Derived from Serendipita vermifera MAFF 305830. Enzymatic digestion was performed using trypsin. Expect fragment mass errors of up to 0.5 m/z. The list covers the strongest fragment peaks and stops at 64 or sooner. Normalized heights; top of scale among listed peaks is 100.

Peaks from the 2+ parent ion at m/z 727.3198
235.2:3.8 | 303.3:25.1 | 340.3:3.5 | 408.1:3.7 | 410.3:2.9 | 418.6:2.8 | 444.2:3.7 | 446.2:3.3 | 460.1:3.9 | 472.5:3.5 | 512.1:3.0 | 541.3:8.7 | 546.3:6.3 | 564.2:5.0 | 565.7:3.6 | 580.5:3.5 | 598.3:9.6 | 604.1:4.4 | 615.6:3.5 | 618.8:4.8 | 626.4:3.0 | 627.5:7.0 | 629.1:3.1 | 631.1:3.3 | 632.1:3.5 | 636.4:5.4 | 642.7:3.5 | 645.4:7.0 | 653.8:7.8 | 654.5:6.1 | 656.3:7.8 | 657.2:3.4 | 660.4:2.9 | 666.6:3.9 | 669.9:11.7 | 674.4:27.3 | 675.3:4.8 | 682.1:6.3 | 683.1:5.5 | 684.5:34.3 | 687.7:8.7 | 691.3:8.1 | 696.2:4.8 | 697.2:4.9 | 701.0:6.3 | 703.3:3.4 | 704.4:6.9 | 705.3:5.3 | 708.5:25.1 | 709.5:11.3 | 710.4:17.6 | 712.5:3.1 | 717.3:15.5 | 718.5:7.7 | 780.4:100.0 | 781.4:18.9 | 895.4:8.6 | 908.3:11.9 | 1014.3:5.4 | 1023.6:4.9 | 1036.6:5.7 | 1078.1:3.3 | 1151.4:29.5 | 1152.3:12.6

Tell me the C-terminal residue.
That is arginine (R).

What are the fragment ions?
303.3 -> y2; 446.2 -> b5; 541.3 -> b6-H2O; 546.3 -> y5; 656.3 -> b7-H2O; 657.2 -> b7-H2O iso1; 669.9 -> y13^2; 674.4 -> b7; 675.3 -> b7 iso1; 780.4 -> y7; 781.4 -> y7 iso1; 895.4 -> y8; 908.3 -> b9; 1036.6 -> b11; 1151.4 -> b12; 1152.3 -> b12 iso1

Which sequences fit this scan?
1. DSGGELDPHGADQR	0.99

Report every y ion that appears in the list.
y2, y5, y7, y8 and y13.

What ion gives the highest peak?
m/z 780.4 corresponds to y7, i.e. the last 7 residues (PHGADQR), charge 1+.

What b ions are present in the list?
b5, b7, b9, b11 and b12.

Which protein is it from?
Macrofage activating glycoprotein (M408DRAFT_332704, A0A0C2W8Q9), residues 143 to 156.